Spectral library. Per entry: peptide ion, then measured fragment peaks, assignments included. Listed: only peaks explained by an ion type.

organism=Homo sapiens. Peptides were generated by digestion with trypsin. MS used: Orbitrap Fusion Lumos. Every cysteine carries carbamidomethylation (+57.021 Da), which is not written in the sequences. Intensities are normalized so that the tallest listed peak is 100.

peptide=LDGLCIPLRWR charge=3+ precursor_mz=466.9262
[585.831,100] = y(9)^2,[643.345,71] = y(10)^2,[710.408,38] = y(5)-NH3,[175.118,19] = y(1)
[634.339,17] = y(10)-H2O^2,[500.778,16] = y(7)^2,[201.123,15] = a(2),[229.118,13] = b(2)
[727.434,10] = y(5),[286.139,8] = b(3),[159.091,8] = imm(W),[364.220,7] = y(5)^2
[331.141,7] = internal GLC,[133.043,7] = imm(C(cam)),[983.521,6] = y(7)-NH3,[557.314,5] = y(8)^2
Conf.: 99%

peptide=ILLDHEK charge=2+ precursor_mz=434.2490
[641.324,100] = y(5),[754.409,85] = y(6),[199.180,82] = a(2),[110.071,48] = imm(H)
[413.213,44] = y(3),[528.240,29] = y(4),[147.112,27] = y(1),[495.219,23] = internal LDHE
[129.102,22] = y(1)-H2O,[366.177,20] = internal LDH,[227.175,20] = b(2),[623.310,13] = y(5)-H2O
[736.395,12] = y(6)-H2O,[130.086,11] = y(1)-NH3,[267.110,10] = internal HE,[276.155,9] = y(2)
[382.134,9] = internal DHE,[258.145,8] = y(2)-H2O
Conf.: 99%